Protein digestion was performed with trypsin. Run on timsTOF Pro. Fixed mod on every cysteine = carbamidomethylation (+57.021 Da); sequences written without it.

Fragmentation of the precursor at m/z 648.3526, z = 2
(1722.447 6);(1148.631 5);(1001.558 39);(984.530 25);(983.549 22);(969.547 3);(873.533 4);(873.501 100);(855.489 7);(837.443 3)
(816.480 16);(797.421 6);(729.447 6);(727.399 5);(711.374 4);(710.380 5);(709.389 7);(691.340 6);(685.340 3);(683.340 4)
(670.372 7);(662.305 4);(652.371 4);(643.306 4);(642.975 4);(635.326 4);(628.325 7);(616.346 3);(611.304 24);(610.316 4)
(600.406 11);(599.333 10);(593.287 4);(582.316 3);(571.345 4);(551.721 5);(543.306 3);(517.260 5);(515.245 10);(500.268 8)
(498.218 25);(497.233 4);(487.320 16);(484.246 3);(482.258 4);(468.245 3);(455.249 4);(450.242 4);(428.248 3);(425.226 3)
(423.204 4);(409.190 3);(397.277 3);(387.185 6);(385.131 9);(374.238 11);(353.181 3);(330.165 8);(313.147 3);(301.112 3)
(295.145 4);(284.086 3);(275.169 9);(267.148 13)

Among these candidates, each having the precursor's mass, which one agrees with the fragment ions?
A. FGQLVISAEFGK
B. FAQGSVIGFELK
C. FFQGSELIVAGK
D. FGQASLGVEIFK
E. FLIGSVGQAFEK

FFQGSELIVAGK, candidate C. The number of matched b and y ions is 1 for A, 1 for B, 11 for C, 1 for D and 2 for E.

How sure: very strong
What each peak is: a2 at 267.148 | y3 at 275.169 | b2 at 295.145 | internal SEL at 330.165 | y4 at 374.238 | internal GSEL at 387.185 | internal LIVA at 397.277 | b3 at 423.204 | y9-H2O 2+ at 428.248 | y5 at 487.320 | y6 at 600.406 | y7 at 729.447 | y8 at 816.480 | y9-H2O at 855.489 | y9 at 873.501 | y10-H2O at 983.549 | y10-NH3 at 984.530 | y10 at 1001.558 | y11 at 1148.631